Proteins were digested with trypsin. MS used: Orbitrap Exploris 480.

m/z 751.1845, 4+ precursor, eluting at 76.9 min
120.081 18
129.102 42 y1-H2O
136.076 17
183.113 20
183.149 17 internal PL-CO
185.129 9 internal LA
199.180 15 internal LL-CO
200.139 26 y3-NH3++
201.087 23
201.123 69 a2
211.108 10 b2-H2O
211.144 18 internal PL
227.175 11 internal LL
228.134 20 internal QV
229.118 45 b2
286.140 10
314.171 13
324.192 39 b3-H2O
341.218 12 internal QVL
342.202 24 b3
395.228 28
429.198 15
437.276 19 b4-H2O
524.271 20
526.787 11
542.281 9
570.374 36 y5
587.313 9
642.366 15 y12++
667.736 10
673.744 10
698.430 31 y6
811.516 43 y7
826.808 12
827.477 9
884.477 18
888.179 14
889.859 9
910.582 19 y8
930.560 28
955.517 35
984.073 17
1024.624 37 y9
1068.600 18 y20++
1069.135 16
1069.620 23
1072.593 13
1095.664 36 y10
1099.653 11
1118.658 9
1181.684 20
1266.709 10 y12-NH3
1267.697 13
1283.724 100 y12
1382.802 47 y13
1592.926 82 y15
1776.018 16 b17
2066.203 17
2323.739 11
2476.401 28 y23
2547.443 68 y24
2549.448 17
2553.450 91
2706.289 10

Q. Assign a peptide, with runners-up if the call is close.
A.
- EVLLAQVLRGMQAPLVGMANVLQGPIRK, 0.99

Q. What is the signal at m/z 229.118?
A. mz=229.118; ion=b2; description=the first 2 residues (EV), charge 1+

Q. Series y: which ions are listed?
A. y5, y6, y7, y8, y9, y10, y12, y13, y15, y20, y23 and y24.

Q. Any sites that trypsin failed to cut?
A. 2 missed: after R9 and R27.